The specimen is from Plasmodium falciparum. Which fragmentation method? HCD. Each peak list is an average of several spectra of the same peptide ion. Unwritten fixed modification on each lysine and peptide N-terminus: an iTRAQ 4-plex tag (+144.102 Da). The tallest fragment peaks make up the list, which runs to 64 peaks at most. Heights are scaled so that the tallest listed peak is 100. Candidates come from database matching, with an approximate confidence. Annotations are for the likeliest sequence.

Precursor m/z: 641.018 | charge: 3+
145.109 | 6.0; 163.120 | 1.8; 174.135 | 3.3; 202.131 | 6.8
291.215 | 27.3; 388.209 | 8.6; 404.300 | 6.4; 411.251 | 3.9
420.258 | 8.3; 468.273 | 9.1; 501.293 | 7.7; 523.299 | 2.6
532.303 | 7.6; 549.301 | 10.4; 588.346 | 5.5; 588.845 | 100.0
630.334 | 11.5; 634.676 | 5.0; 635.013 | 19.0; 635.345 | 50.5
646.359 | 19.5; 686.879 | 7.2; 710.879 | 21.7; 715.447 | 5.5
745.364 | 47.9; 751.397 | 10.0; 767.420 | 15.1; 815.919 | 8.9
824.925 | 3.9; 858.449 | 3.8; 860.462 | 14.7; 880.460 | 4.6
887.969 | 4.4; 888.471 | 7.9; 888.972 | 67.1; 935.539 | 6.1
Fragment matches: y1 +K at 291.215 | y2 +E at 420.258 | y3 +E at 549.301 | y4++ +K at 411.251 | y5 +N at 935.539 | y5++ at 468.273 | y6++ +Q at 532.303 | y7++ +I at 588.845 | y8++ +D at 646.359 | y9++ +E at 710.879 | y10++ +I at 767.420 | y11++ +W at 860.462 | b1 +G at 202.131 | b2 +W at 388.209 | b3 +I at 501.293 | b4 +E at 630.334 | b5 +D at 745.364 | b6 +I at 858.449 | b9++ +QNK at 686.879 | b10++ +E at 751.397 | b11++ +E at 815.919 | y6-H2O++ at 523.299 | a1 at 174.135 | prec-H2O+++ at 635.013 | prec-NH3+++ at 635.345 | whole tag at 145.109
Peptide: GWIEDIQNKEEK - near certain
Modified residues: only the fixed ones
Elemental formula: C77[13C]9H137N20[15N]3O26
Intensity explained: 80%